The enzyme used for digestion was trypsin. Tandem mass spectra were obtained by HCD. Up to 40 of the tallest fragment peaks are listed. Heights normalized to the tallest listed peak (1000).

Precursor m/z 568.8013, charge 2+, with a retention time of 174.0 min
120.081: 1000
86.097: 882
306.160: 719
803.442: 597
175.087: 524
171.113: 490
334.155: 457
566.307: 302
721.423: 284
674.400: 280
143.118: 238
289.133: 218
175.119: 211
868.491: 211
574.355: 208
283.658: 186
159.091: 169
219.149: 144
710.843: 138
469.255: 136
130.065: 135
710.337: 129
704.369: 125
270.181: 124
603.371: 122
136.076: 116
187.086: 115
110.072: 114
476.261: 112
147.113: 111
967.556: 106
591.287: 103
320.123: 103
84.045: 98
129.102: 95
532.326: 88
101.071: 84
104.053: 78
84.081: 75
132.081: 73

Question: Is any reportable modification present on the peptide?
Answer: No, there is none to report.

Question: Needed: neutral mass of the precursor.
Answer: 1135.588 Da. Working: subtract the proton mass 1.00728 from the m/z, then multiply by 2.

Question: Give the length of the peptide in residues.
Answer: Its length is 9 residues.

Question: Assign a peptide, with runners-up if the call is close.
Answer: FWEAALLMR (very strong)

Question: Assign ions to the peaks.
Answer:
84.045  Imm-E-H2O
86.097  Imm-L/I
104.053  Imm-M
120.081  Imm-F
159.091  Imm-W
175.119  y1
289.133  y2-NH3
306.160  y2
334.155  b2
532.326  y4
603.371  y5
674.400  y6
803.442  y7

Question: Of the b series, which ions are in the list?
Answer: b2.

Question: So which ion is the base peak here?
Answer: At m/z 120.081 the ion is Imm-F, which denotes the immonium ion of phenylalanine.